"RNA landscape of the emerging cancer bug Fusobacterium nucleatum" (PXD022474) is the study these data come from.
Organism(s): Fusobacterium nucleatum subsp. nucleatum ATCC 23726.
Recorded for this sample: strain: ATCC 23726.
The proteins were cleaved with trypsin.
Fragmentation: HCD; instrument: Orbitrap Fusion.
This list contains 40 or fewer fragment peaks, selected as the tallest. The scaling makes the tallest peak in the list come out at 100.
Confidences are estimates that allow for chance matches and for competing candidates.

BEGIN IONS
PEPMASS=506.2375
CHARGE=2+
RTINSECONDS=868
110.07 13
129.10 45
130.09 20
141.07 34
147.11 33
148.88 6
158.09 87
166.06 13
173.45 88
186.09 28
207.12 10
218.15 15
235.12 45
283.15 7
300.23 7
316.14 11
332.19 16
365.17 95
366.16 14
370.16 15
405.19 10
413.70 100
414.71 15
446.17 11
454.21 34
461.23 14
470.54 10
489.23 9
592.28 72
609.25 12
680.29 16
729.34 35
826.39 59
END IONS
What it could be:
- NAPHMENAK: 0.99
Formula: C41H66N14O14S
Precursor mass error: +0.1 ppm
Cleavages seen: 7 of 8
Protein match: ABC transporter, solute-binding protein (HMPREF0397_0709, D5RBX4)
Residues: 277-285
Taxon: Fusobacterium nucleatum
Precursor neutral mass: 1010.460 Da
Interpreted peaks:
- 110.07: immonium H
- 129.10: y1-H2O
- 130.09: y1-NH3
- 147.11: y1
- 158.09: a2
- 186.09: b2
- 207.12: internal PH-CO
- 218.15: y2
- 235.12: internal PH
- 283.15: b3
- 332.19: y3
- 365.17: y6++
- 366.16: internal PHM
- 405.19: y7-NH3++
- 413.70: y7++
- 446.17: internal MENA
- 461.23: y4
- 592.28: y5
- 680.29: b6
- 729.34: y6
- 826.39: y7